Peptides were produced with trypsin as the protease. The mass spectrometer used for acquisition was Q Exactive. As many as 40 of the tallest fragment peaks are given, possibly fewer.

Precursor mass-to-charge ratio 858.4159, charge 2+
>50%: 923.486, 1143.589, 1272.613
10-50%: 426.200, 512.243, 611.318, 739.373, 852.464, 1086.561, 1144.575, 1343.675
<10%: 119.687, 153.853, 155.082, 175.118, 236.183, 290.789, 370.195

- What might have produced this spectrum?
  VGSEAEGYALQVSSYR, probability 99%

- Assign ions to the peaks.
  175.12: y1 +R; 512.24: y4 +SSY; 611.32: y5 +V; 739.37: y6 +Q; 852.46: y7 +L; 923.49: y8 +A; 1086.56: y9 +Y; 1143.59: y10 +G; 1272.61: y11 +E; 1343.68: y12 +A; 426.20: b5-H2O

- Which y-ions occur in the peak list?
  y1, y4, y5, y6, y7, y8, y9, y10, y11 and y12.

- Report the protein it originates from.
  Fibrinogen alpha chain (Fga, E9PV24), residues 667 to 682.

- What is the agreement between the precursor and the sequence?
  The calculated m/z comes out at 858.4154, for an error of +0.6 ppm.